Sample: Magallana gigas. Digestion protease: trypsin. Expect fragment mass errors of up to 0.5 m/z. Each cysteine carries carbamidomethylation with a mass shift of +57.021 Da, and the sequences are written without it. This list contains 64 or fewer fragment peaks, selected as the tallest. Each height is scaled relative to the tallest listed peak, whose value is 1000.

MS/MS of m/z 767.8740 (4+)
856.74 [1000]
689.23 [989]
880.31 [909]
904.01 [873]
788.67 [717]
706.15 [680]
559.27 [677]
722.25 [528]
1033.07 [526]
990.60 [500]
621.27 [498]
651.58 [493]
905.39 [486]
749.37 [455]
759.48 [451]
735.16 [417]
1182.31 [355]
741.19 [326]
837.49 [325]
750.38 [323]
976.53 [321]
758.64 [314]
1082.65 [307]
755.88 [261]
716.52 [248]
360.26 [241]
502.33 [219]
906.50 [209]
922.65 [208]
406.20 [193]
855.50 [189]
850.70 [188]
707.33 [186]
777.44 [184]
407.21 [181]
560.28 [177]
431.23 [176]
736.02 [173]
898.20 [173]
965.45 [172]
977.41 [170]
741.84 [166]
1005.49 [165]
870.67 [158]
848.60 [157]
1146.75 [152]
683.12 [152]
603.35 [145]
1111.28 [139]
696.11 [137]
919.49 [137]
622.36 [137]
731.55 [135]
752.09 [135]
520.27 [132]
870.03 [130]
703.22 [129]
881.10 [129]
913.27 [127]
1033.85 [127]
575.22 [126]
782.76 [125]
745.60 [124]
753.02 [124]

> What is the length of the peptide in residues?
29 amino acid residues.

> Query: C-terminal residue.
Arginine (R).

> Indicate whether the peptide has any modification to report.
Yes. The peptide carries the following: oxidation on M6.

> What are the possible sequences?
NHGVIM(+15.99)PDANKENCLNQLVGAAFGAAGQR
Match confidence: 0.98
Competing matches: none in contention

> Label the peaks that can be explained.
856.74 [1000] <b24+++>
689.23 [989] <b18+++ or y7-NH3>
880.31 [909] <b8>
904.01 [873] <unassigned>
788.67 [717] <b22+++>
706.15 [680] <y7>
559.27 [677] <y6>
722.25 [528] <b19+++>
1033.07 [526] <b18++>
990.60 [500] <unassigned>
621.27 [498] <unassigned>
651.58 [493] <b17+++>
905.39 [486] <y10>
749.37 [455] <unassigned>
759.48 [451] <unassigned>
735.16 [417] <unassigned>
1182.31 [355] <b22++>
741.19 [326] <b20+++>
837.49 [325] <b23+++>
750.38 [323] <unassigned>
976.53 [321] <b17++>
758.64 [314] <unassigned>
1082.65 [307] <b19++>
755.88 [261] <unassigned>
716.52 [248] <unassigned>
360.26 [241] <y3>
502.33 [219] <y5>
906.50 [209] <y10 M+1>
922.65 [208] <unassigned>
406.20 [193] <unassigned>
855.50 [189] <b15++>
850.70 [188] <unassigned>
707.33 [186] <y7 M+1>
777.44 [184] <y8>
407.21 [181] <unassigned>
560.28 [177] <y6 M+1>
431.23 [176] <y4>
736.02 [173] <unassigned>
898.20 [173] <unassigned>
965.45 [172] <unassigned>
977.41 [170] <unassigned>
741.84 [166] <unassigned>
1005.49 [165] <unassigned>
870.67 [158] <unassigned>
848.60 [157] <y9>
1146.75 [152] <b21++>
683.12 [152] <unassigned>
603.35 [145] <unassigned>
1111.28 [139] <b20++>
696.11 [137] <unassigned>
919.49 [137] <unassigned>
622.36 [137] <unassigned>
731.55 [135] <unassigned>
752.09 [135] <unassigned>
520.27 [132] <unassigned>
870.03 [130] <unassigned>
703.22 [129] <unassigned>
881.10 [129] <unassigned>
913.27 [127] <unassigned>
1033.85 [127] <unassigned>
575.22 [126] <unassigned>
782.76 [125] <unassigned>
745.60 [124] <unassigned>
753.02 [124] <unassigned>

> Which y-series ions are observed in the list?
y3, y4, y5, y6, y7, y8, y9 and y10.

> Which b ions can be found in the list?
b8, b15, b17, b18, b19, b20, b21, b22, b23 and b24.